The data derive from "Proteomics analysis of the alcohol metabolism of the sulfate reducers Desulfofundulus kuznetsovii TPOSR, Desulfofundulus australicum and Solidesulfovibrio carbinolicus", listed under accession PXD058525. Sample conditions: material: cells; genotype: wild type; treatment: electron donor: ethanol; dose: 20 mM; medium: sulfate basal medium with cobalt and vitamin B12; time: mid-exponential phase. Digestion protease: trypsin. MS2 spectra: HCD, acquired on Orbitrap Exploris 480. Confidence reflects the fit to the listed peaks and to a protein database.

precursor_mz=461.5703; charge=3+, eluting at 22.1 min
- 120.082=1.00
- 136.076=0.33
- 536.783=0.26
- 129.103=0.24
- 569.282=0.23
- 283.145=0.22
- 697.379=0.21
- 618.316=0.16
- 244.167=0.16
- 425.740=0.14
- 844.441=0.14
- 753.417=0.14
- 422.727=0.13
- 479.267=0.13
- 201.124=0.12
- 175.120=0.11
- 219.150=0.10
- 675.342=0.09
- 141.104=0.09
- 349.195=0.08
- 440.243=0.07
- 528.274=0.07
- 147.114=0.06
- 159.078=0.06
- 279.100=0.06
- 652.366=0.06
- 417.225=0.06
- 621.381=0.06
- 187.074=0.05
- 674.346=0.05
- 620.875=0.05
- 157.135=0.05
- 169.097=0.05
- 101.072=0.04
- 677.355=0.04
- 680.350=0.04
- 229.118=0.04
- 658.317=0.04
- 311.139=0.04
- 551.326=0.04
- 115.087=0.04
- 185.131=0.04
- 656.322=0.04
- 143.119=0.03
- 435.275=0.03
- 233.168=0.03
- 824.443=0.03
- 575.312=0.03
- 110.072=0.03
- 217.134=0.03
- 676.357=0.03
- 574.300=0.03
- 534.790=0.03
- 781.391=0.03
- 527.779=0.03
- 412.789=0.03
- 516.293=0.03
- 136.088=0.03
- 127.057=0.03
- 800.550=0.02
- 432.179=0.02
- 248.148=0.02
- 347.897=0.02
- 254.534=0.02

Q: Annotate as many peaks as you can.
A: Imm-Q 101.072; Imm-H 110.072; Imm-F 120.082; Imm-Y 136.076; y1 175.120; int DL-CO 201.124; int DL 229.118; int YD 279.100; a2 283.145; b2 311.139; y5++ 349.195; y6++ 422.727; y3 440.243; y7++ 479.267; y8-H2O++ 527.779; y8-NH3++ 528.274; y8++ 536.783; y4 569.282; y9++ 618.316; y5-NH3 680.350; y5 697.379; y6 844.441

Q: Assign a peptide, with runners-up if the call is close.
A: FYDLFKEQHR
Est. probability: 99%
Could also be: none

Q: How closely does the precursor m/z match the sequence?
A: The calculated m/z comes out at 461.5666, for an error of +8.1 ppm.

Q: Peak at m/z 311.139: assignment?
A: m/z 311.139 is labelled b2, which refers to the first 2 residues (FY), charge 1+.

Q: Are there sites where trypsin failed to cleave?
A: 1 in total, after K6.